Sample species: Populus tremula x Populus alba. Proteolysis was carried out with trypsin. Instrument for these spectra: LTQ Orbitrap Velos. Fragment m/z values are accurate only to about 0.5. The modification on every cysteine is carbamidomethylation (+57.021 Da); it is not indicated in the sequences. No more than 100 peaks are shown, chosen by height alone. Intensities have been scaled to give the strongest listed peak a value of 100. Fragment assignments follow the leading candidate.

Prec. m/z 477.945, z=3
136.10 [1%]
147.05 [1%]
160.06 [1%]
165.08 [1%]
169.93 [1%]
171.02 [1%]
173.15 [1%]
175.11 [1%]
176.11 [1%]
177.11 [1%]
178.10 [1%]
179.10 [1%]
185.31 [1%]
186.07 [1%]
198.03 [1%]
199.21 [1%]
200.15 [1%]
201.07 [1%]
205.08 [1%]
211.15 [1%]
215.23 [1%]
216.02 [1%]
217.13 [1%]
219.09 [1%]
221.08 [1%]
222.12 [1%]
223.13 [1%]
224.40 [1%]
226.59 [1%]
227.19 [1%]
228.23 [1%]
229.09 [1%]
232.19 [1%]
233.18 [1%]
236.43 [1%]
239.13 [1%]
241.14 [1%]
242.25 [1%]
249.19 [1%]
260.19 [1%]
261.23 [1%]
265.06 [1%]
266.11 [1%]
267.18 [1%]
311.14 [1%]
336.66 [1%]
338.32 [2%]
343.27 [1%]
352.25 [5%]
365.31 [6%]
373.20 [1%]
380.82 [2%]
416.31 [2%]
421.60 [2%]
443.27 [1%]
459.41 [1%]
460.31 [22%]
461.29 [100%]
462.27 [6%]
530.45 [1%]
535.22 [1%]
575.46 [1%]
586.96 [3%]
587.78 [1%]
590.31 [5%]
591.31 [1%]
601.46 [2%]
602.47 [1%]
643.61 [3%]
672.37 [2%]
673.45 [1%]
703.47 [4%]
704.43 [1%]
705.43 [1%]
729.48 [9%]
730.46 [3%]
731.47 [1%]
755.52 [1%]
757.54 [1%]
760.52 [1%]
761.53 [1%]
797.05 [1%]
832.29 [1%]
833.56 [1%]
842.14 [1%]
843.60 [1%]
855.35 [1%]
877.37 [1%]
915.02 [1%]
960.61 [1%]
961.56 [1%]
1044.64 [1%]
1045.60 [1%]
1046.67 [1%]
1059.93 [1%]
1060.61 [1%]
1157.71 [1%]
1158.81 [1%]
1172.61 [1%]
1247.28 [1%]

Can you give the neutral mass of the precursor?
Multiplying (m/z − 1.00728) by 3 gives a neutral mass of 1430.813 Da.

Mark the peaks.
352.25 b7++ | 365.31 y7++ | 416.31 b9++ | 586.96 b12++ | 590.31 b6 | 591.31 b6 isotope | 601.46 y5 | 602.47 y5 isotope | 703.47 b7 | 704.43 b7 isotope | 729.48 y7 | 730.46 y7 isotope

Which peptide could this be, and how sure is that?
{"KAEGGFLGAEVILK": 0.99}